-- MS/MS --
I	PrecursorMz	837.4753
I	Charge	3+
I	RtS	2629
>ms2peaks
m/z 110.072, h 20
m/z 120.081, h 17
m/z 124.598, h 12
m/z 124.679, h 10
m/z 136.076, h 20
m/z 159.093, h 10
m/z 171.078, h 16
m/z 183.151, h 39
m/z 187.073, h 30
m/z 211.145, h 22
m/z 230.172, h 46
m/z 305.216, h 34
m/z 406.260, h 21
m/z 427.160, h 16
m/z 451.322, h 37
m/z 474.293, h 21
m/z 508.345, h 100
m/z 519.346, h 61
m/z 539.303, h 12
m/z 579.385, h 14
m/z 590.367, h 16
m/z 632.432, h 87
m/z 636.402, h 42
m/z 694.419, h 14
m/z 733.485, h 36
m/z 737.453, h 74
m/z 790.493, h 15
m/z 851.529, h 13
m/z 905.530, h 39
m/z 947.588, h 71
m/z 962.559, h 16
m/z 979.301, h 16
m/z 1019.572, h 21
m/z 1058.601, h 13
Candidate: (tmtpro)-TLLTGDGGGESTGLPLTQGK(tmtpro) - 99%
Modified residues: a TMTpro tag on the N-terminus and a TMTpro tag on K20
Matched intensity: 76%
Bond coverage: 13 of 19
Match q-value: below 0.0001
Organism: Mus musculus
Neutral mass: 2509.404 Da
Order not fixed by the main ion series: G9-L14, P15-L16
Assignments: y2 (508.35), b3 (632.43), y4 (737.45), y6 (947.59), b2 (519.35), y3 (636.40), int LP-CO (183.15), b6 (905.53), y1 (451.32), b4 (733.49), cleaved tag (305.22), int GE (187.07), int LP (211.15), y6 2+ (474.29), b1 (406.26), b8 (1019.57), b7 (962.56), b5 (790.49), b9-H2O (1058.60)

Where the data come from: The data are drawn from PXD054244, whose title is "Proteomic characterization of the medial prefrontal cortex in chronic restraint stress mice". Species: Mus musculus. Sample conditions: material: medial prefrontal cortex. The peptides result from digestion with trypsin. The experiment used Orbitrap Fusion Lumos as its mass spectrometer.